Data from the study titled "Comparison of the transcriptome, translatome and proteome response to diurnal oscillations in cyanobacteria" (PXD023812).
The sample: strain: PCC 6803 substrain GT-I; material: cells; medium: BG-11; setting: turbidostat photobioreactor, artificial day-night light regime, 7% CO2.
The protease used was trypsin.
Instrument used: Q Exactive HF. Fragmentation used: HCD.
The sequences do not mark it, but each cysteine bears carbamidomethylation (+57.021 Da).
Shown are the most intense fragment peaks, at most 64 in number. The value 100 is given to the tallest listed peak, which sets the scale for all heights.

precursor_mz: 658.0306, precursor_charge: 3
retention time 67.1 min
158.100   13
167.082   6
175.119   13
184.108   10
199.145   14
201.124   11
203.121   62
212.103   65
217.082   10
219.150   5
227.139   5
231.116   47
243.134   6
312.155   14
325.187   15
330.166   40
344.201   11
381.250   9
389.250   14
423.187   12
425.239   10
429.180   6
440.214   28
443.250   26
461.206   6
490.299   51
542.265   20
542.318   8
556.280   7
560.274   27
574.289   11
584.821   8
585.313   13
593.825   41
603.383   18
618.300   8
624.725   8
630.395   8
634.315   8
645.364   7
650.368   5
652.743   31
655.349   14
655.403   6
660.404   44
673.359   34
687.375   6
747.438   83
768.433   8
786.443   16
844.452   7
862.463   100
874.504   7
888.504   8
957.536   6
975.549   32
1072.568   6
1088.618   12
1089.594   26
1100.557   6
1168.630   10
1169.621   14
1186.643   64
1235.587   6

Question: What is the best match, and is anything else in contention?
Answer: MVISELLPNLDSGLTTLR
Confidence: 0.99

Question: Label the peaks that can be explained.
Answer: 175.12 y(1), 184.11 internal-PN-CO, 201.12 internal-IS, 203.12 a(2), 212.10 internal-PN, 217.08 internal-SE, 231.12 b(2), 243.13 internal-EL, 312.16 internal-ISE-H2O, 325.19 internal-LPN, 330.17 internal-ISE, 344.20 b(3), 389.25 y(3), 440.21 internal-PNLD, 443.25 internal-ISEL, 490.30 y(4), 542.27 b(5)-H2O, 560.27 b(5), 584.82 y(11)-H2O^2, 585.31 y(11)-NH3^2, 593.83 y(11)^2, 603.38 y(5), 645.36 a(6), 650.37 y(12)^2, 655.35 b(6)-H2O, 660.40 y(6), 673.36 b(6), 747.44 y(7), 768.43 b(7)-H2O, 786.44 b(7), 844.45 y(8)-H2O, 862.46 y(8), 957.54 y(9)-H2O, 975.55 y(9), 1072.57 y(10)-NH3, 1089.59 y(10), 1168.63 y(11)-H2O, 1169.62 y(11)-NH3, 1186.64 y(11)

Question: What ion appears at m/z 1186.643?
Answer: m/z 1186.643 is due to y(11), that is, the last 11 residues (PNLDSGLTTLR), charge 1+.

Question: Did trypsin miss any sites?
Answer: No.

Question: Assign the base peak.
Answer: The peak at m/z 862.463 is the ion y(8), which here means the last 8 residues (DSGLTTLR), charge 1+.

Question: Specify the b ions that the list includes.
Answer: b2, b3, b5, b6 and b7.